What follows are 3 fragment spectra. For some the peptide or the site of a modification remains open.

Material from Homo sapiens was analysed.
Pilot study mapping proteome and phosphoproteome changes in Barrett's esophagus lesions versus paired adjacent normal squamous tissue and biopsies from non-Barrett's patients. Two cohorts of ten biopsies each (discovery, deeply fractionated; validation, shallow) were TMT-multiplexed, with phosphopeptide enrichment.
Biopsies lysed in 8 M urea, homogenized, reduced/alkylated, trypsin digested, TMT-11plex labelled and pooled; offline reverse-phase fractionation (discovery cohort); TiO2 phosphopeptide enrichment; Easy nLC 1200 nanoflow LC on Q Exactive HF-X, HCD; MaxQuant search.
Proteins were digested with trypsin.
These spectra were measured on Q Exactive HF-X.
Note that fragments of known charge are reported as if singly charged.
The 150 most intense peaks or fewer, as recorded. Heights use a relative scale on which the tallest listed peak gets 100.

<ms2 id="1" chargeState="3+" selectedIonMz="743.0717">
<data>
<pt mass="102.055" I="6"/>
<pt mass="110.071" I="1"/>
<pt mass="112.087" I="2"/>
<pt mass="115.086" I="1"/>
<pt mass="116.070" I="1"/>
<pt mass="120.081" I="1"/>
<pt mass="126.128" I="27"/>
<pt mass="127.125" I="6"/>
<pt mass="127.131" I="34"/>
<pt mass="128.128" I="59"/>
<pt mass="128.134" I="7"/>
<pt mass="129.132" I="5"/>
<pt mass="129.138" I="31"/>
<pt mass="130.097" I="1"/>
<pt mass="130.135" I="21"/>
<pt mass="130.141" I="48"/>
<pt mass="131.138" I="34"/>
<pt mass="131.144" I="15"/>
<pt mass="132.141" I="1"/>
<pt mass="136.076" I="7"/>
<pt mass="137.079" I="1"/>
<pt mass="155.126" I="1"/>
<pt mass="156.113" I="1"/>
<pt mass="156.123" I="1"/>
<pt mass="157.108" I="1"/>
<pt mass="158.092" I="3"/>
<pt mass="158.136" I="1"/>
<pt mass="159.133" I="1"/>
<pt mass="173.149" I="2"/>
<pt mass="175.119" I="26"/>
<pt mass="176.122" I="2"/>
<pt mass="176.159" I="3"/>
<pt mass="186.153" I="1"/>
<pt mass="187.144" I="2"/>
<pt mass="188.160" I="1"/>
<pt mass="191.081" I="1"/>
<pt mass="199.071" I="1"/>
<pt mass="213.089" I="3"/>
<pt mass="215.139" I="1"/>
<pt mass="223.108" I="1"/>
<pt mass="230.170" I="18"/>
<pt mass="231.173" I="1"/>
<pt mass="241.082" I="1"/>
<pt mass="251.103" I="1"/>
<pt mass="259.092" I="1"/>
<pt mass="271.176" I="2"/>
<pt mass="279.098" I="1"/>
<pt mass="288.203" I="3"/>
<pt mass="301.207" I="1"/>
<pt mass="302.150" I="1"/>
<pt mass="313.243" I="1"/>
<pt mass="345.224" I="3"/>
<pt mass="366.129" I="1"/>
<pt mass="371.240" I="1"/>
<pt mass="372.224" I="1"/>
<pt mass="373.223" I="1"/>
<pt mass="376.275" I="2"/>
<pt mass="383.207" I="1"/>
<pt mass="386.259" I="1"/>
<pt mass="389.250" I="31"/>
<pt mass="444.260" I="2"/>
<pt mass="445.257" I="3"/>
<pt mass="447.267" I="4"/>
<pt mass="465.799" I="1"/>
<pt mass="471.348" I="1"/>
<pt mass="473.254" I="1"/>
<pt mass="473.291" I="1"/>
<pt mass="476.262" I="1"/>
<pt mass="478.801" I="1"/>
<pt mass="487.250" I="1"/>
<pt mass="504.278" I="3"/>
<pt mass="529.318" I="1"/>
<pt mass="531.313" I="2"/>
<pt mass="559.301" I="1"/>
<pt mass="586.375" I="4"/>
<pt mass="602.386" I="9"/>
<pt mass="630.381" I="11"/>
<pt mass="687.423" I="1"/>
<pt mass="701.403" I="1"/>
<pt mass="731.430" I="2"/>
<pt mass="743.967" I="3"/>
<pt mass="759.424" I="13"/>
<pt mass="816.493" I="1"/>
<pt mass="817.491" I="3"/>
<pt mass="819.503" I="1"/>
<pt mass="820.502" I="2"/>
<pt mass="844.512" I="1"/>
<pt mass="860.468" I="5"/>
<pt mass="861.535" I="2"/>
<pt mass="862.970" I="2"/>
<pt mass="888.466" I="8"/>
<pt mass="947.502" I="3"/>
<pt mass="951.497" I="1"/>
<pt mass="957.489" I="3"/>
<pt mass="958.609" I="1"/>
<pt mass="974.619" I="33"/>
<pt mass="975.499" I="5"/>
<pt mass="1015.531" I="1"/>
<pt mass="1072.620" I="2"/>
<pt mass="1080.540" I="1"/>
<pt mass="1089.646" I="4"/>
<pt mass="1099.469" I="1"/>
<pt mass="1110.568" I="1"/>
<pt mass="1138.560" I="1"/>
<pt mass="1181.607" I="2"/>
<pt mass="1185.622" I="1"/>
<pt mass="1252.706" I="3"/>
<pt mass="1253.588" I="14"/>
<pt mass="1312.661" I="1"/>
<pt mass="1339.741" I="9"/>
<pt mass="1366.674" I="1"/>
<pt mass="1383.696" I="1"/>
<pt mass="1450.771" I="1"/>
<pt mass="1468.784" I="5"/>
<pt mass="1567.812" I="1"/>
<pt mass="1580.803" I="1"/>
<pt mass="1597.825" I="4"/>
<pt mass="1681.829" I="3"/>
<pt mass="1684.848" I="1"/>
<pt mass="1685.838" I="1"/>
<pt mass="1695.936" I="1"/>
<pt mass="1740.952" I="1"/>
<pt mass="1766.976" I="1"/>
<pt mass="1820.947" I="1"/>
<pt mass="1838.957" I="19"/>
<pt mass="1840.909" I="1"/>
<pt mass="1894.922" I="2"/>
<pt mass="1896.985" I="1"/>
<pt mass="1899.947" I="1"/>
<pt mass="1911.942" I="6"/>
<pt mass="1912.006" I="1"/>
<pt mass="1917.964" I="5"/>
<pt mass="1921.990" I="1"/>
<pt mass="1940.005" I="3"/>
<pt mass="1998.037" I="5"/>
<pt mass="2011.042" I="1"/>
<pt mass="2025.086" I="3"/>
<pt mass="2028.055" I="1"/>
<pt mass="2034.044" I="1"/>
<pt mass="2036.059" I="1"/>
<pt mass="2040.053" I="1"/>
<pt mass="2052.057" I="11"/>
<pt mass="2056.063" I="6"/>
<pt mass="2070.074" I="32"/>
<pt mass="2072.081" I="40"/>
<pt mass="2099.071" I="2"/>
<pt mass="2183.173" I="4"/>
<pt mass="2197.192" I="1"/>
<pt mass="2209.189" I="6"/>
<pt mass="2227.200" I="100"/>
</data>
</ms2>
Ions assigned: nothing assigned
Possible sequences: none found

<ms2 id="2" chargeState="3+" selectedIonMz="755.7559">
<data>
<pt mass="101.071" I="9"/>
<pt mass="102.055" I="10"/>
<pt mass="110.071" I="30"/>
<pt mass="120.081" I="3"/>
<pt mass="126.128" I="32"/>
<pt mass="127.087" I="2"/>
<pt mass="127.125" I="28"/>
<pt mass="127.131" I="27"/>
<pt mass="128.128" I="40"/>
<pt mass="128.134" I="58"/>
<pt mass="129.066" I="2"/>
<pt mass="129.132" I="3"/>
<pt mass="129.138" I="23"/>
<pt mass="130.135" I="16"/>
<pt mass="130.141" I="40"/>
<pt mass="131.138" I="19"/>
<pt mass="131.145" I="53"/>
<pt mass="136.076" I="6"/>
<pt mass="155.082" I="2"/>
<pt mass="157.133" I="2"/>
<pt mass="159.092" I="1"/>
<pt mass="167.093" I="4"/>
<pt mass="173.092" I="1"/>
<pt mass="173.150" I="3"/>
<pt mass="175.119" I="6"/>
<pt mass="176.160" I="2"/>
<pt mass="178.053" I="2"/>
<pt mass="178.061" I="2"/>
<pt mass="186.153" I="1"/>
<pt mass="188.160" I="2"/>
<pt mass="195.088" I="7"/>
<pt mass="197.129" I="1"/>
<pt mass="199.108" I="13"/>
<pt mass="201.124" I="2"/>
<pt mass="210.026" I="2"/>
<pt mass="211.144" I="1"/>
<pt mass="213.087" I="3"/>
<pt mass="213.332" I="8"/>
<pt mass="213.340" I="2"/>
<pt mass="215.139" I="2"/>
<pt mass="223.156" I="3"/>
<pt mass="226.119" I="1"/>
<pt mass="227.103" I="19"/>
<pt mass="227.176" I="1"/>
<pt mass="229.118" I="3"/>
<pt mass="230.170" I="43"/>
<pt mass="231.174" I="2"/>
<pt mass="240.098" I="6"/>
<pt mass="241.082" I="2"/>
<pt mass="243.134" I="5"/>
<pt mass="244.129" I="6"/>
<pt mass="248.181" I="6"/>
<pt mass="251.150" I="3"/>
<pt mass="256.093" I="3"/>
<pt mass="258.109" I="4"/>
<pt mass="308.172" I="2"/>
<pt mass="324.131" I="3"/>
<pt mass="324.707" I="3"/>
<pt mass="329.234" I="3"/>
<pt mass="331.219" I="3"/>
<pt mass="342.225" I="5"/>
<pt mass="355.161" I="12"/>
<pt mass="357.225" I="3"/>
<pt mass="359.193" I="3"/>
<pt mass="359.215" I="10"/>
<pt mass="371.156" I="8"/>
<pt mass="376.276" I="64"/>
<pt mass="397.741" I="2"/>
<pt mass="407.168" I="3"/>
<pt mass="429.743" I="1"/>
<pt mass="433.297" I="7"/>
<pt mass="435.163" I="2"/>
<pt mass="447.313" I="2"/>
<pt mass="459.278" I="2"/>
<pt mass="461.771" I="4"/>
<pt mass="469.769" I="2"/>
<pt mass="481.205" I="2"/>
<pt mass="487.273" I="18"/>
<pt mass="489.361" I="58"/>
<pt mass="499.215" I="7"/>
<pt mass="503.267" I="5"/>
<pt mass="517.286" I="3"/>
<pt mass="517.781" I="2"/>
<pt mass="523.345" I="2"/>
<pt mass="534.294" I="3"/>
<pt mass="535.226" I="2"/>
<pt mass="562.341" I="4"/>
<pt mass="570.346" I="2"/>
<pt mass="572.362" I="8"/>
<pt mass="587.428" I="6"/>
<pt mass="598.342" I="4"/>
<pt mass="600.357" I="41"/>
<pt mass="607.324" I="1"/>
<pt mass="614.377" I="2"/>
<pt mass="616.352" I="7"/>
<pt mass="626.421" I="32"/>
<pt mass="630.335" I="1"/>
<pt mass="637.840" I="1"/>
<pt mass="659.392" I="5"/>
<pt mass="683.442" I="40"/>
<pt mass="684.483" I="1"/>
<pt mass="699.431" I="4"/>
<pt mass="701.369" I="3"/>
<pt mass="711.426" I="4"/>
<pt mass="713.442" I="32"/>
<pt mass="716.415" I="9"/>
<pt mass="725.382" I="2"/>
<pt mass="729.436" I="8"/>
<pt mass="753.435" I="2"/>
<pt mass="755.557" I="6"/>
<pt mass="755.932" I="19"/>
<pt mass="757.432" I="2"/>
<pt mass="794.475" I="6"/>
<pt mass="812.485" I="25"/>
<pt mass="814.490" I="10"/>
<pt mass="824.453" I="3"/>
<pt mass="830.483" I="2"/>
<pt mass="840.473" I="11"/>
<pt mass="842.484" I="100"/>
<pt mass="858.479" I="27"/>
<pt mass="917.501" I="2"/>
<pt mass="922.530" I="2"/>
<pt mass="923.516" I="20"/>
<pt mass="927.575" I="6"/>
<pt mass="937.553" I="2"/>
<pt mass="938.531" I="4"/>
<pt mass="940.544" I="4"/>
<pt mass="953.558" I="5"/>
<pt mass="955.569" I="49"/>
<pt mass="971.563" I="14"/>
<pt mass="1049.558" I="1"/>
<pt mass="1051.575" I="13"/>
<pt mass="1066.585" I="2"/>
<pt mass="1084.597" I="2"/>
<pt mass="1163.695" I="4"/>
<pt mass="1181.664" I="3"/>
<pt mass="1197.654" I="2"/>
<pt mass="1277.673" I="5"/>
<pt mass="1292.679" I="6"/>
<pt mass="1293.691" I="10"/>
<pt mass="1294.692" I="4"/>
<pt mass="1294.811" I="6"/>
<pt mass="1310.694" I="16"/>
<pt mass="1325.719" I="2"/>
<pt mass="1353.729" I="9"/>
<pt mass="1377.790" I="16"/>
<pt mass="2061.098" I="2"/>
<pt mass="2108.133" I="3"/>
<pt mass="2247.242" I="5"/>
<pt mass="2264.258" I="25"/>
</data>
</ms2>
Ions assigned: 101.071 = immonium Q; 102.055 = immonium E; 110.071 = immonium H; 126.128 = reporter ion; 127.125 = reporter ion; 127.131 = reporter ion; 128.128 = reporter ion; 128.134 = reporter ion; 129.132 = reporter ion; 129.138 = reporter ion; 130.135 = reporter ion; 130.141 = reporter ion; 131.138 = reporter ion; 131.145 = reporter ion; 167.093 = internal-GH-CO; 195.088 = internal-GH; 215.139 = internal-LE-CO; 223.156 = internal-HL-CO; 227.176 = internal-LL; 230.170 = intact tag; 231.174 = intact tag 13C; 240.098 = internal-EQ-H2O; 243.134 = internal-LE; 251.150 = internal-HL; 258.109 = internal-EQ; 308.172 = internal-GHL; 324.131 = internal-EGH; 331.219 = a1; 342.225 = y4 2+; 359.215 = b1; 371.156 = internal-P[+15.9949]EQ; 376.276 = y1; 397.741 = y5-H2O 2+; 459.278 = a2; 461.771 = y6-H2O 2+; 487.273 = b2; 489.361 = y2; 499.215 = internal-P[+15.9949]EQQ; 572.362 = a3; 600.357 = b3; 626.421 = y3; 683.442 = y4; 713.442 = b4; 794.475 = y5-H2O; 812.485 = y5; 814.490 = a5; 824.453 = y12-H2O 2+; 842.484 = b5; 922.530 = y6-H2O; 923.516 = y6-NH3; 927.575 = a6; 937.553 = b6-H2O; 940.544 = y6; 955.569 = b6; 1197.654 = b8; 1292.679 = y9-H2O; 1310.694 = y9; 1325.719 = b9
Possible sequences:
* [+229.1629]-EQLLELP[+15.9949]EQQEGHLK[+229.1629] | likely, 70%

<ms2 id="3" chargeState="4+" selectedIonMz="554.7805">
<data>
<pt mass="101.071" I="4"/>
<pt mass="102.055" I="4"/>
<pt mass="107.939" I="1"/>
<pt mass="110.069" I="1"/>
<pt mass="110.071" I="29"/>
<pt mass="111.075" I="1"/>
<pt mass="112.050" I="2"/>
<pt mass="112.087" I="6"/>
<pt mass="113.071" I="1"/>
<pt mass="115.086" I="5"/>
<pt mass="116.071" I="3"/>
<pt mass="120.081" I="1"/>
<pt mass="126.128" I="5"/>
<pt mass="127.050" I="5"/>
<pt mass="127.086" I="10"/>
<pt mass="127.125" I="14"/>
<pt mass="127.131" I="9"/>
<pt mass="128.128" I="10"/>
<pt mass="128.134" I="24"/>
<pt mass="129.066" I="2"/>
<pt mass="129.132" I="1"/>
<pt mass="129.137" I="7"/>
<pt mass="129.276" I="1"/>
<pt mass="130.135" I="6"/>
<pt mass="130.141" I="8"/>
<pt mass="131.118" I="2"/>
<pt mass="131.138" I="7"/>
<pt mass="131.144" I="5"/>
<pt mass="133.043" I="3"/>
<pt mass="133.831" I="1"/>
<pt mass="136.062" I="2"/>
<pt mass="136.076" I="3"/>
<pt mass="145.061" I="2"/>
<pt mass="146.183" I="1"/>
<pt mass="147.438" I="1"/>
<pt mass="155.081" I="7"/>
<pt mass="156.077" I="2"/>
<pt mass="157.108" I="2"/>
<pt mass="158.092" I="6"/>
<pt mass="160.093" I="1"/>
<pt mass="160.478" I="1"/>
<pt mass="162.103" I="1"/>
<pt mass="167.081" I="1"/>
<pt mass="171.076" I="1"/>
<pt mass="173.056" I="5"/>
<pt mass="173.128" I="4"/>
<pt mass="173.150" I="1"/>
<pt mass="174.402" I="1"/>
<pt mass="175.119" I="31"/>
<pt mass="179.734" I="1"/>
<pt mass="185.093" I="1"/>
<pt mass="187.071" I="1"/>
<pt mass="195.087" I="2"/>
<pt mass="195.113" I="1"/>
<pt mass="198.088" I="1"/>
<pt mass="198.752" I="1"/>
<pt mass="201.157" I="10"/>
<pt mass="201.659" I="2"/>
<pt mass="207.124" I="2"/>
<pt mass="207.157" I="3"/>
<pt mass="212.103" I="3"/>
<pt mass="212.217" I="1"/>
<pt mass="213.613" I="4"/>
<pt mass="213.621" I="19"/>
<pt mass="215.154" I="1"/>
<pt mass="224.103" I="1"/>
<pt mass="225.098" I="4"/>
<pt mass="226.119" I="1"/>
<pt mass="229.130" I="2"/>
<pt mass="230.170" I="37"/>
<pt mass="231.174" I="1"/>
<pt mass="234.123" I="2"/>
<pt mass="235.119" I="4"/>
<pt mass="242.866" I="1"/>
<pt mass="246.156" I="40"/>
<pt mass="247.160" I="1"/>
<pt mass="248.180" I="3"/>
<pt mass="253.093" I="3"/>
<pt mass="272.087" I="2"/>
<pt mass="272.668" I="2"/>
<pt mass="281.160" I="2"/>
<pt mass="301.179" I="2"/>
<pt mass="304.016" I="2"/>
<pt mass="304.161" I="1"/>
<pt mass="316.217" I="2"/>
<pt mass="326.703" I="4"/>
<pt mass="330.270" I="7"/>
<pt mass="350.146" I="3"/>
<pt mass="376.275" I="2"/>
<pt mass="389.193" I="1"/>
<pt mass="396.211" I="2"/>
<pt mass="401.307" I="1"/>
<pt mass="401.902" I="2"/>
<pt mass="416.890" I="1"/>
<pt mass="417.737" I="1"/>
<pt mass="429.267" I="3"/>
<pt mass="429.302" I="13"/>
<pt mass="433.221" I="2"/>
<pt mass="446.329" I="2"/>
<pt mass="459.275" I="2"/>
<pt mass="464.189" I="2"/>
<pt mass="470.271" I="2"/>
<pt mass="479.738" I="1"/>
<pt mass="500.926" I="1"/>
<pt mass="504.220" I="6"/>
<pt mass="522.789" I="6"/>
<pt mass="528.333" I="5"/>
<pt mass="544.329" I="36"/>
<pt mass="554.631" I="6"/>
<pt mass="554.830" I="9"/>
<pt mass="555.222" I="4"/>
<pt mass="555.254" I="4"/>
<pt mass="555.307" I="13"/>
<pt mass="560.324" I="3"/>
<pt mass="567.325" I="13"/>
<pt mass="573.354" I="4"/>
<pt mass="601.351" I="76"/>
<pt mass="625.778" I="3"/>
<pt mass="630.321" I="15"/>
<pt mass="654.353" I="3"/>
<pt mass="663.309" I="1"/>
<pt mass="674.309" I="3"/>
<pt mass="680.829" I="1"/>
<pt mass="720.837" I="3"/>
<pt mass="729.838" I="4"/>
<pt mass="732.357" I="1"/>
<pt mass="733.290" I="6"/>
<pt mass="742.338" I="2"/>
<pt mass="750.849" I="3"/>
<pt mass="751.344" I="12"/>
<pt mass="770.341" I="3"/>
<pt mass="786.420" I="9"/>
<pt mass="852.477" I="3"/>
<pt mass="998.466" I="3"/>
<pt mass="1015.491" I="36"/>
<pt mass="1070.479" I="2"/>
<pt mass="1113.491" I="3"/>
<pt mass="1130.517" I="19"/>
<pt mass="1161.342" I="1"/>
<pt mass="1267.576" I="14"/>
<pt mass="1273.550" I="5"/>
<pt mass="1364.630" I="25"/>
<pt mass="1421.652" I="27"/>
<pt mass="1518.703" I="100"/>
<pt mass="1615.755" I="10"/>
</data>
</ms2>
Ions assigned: 102.055 = immonium E; 110.071 = immonium H; 111.075 = immonium H 13C; 112.087 = immonium R-NH3; 126.128 = reporter ion; 127.086 = internal-GP-CO; 127.125 = reporter ion; 127.131 = reporter ion; 128.128 = reporter ion; 128.134 = reporter ion; 129.132 = reporter ion; 129.137 = reporter ion; 130.135 = reporter ion; 130.141 = reporter ion; 131.138 = reporter ion; 131.144 = reporter ion; 145.061 = internal-DG-CO; 155.081 = internal-GP; 157.108 = y1-H2O; 158.092 = y1-NH3; 167.081 = internal-PS-H2O; 173.056 = internal-DG; 175.119 = y1; 185.093 = internal-PS; 187.071 = internal-AD; 195.113 = internal-PP; 207.124 = internal-PH-CO; 215.154 = b2 2+; 225.098 = internal-HD-CO; 229.130 = y2-NH3; 230.170 = intact tag; 231.174 = intact tag 13C; 235.119 = internal-PH; 246.156 = y2; 247.160 = y2 13C; 253.093 = internal-HD; 272.668 = b3 2+; 301.179 = b4 2+; 330.270 = a1; 350.146 = internal-PHD; 389.193 = internal-PGPH; 401.307 = a2; 417.737 = b7-H2O 2+; 429.302 = b2; 464.189 = internal-PHDGG; 479.738 = y9 2+; 504.220 = internal-PGPHD; 544.329 = b3; 573.354 = a4; 601.351 = b4; 625.778 = y12-NH3 2+; 630.321 = y6; 674.309 = y13-NH3 2+; 750.849 = y15-H2O 2+; 751.344 = y15-NH3 2+; 786.420 = y7; 852.477 = b7; 998.466 = y10-NH3; 1015.491 = y10; 1113.491 = y11-NH3; 1130.517 = y11; 1267.576 = y12; 1364.630 = y13; 1421.652 = y14; 1518.703 = y15; 1615.755 = y16
Possible sequences:
* [+229.1629]-KADGPPGPHDGGDRPSAEAR | very likely, 90%
* K[+229.1629]ADGPPGPHDGGDRPSAEAR | long shot, 5%
The site of the modification is ambiguous.
Modifications: a TMT 6/10/11-plex tag on the N-terminus
Monoisotopic mass: 2215.0933 Da
Precursor error: -0.2 ppm
Explained intensity: 76%